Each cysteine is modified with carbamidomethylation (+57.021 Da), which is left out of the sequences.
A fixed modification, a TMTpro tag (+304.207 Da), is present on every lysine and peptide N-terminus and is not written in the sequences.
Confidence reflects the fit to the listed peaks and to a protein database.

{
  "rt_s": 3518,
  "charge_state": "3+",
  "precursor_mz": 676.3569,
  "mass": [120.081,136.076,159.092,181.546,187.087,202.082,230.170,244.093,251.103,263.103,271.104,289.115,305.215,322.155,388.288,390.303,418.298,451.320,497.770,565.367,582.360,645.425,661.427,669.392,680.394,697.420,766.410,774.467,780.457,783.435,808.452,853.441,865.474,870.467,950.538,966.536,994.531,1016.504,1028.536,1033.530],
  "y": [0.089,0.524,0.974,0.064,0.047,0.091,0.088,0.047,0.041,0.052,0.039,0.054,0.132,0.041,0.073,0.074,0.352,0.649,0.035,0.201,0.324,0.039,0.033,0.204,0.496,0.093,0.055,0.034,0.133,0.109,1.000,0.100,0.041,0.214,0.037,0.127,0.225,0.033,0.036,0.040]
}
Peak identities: 451.320 y1; 582.360 y2; 669.392 y3; 783.435 y4; 870.467 y5; 1033.530 y6; 418.298 b1; 565.367 b2; 680.394 b3; 808.452 b4; 994.531 b5; 766.410 y4-NH3; 853.441 y5-NH3; 1016.504 y6-NH3; 390.303 a1; 780.457 a4; 966.536 a5; 202.082 int(SN); 244.093 int(DQ); 251.103 int(YS); 263.103 int(FD); 271.104 int(SNS-H2O); 289.115 int(SNS); 120.081 immonium F; 136.076 immonium Y; 159.092 immonium W; 305.215 tag ion
Potential peptides:
1. LFDQWYSNSMK	confident
PTMs: only the fixed ones; Molecular formula: C81[13C]14H141N17[15N]4O25S; Theoretical neutral mass: 2026.0479 Da; Backbone bonds with an ion: 10 of 10; Protein's organism: Mus musculus

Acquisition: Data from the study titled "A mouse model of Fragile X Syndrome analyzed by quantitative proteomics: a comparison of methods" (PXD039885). The origin of the sample is Mus musculus. Experimental condition: material: cerebellum; tmt mix: wild type and Fmr1 knockout. Cleavage enzyme: trypsin. Peptides were fragmented with HCD and the spectra were recorded on Orbitrap Eclipse.